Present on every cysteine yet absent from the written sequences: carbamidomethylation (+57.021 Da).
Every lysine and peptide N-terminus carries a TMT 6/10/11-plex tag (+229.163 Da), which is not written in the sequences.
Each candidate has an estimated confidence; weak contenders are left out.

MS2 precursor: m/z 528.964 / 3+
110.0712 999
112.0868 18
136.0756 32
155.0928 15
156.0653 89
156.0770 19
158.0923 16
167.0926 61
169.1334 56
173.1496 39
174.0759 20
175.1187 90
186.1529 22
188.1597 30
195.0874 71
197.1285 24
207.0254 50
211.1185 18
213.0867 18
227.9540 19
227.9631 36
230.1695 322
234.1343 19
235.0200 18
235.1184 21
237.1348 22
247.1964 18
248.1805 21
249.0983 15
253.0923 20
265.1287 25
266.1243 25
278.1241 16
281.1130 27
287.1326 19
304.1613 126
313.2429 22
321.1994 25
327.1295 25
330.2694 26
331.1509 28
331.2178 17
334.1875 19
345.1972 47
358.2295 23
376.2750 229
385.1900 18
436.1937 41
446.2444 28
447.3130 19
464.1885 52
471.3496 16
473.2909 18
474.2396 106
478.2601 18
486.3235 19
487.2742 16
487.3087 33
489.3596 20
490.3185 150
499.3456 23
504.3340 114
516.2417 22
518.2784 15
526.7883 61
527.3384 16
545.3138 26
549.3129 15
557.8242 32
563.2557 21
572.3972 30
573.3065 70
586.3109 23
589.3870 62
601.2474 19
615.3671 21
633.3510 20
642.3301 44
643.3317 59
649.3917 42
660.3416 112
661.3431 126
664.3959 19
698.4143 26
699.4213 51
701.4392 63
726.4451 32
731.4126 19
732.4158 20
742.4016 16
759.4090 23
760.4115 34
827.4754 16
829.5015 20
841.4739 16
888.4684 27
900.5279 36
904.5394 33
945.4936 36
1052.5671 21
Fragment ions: 376.28 [y1 +K], 504.33 [y2 +Q], 321.20 [y3++ +H], 698.41 [y4 +G], 345.20 [b1 +D], 474.24 [b2 +E], 573.31 [b3 +V], 660.34 [b4 +S], 759.41 [b5 +V], 486.32 [y2-H2O], 487.31 [y2-NH3], 642.33 [b4-H2O], 446.24 [a2], 545.31 [a3], 731.41 [a5], 110.07 [immonium H], 230.17 [whole tag]
Best hit: DEVSVQGHQK - near certain
Mods: only the fixed ones
Formula: C62[13C]8H115N17[15N]2O22
Calculated monoisotopic mass: 1583.8673 Da
Explained intensity: 45%
Bonds covered: 9 of 9
Protein's organism: Drosophila melanogaster
Neutral mass: 1583.870 Da
Order not shown by the fragments: none

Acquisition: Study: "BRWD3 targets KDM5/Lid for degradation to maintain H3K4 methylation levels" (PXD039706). Organism(s): Drosophila melanogaster. Experimental condition: material: embryos; time: 18-24 h after egg laying; extract: anti-HA immunoprecipitation; mixed conditions: BRWD3-HA IP and Oregon-R control IP, 3 replicates each. Digested with trypsin. The measurements used Orbitrap Fusion as the mass spectrometer and HCD for fragmentation.